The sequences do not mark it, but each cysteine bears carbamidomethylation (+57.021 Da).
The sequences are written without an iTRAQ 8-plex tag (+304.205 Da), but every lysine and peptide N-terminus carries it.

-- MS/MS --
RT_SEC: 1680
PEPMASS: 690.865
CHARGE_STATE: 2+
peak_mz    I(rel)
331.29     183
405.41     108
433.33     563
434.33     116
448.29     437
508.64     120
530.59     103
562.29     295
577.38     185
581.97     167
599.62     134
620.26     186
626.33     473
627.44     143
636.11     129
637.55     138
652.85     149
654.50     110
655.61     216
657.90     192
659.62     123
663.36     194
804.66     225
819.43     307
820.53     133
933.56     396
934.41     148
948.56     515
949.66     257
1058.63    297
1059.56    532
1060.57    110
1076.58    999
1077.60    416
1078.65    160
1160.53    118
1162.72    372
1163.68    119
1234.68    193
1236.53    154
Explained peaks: {"405.41": "a1", "433.33": "b1", "434.33": "b1 13C", "448.29": "y4", "562.29": "b2", "577.38": "y5", "663.36": "a3", "819.43": "y7", "820.53": "y7 13C", "933.56": "b5", "934.41": "b5 13C", "948.56": "y8", "949.66": "y8 13C"}
Sequences that fit: {"QEELETATR": "good"}
Molecular formula: C50[13C]7H97N16[15N]O22; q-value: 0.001; Measured neutral mass: 1379.715 Da; Order not shown by the fragments: E3-L4, T6-R9

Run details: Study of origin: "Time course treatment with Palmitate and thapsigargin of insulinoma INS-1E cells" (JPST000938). The sample was prepared from Rattus rattus. Conditions of this sample: material: INS-1E insulinoma cells; strain: INS-1E. Protease: trypsin. MS instrument: LTQ Orbitrap Velos | fragmentation: CID. Fragment m/z values are accurate only to about 0.5.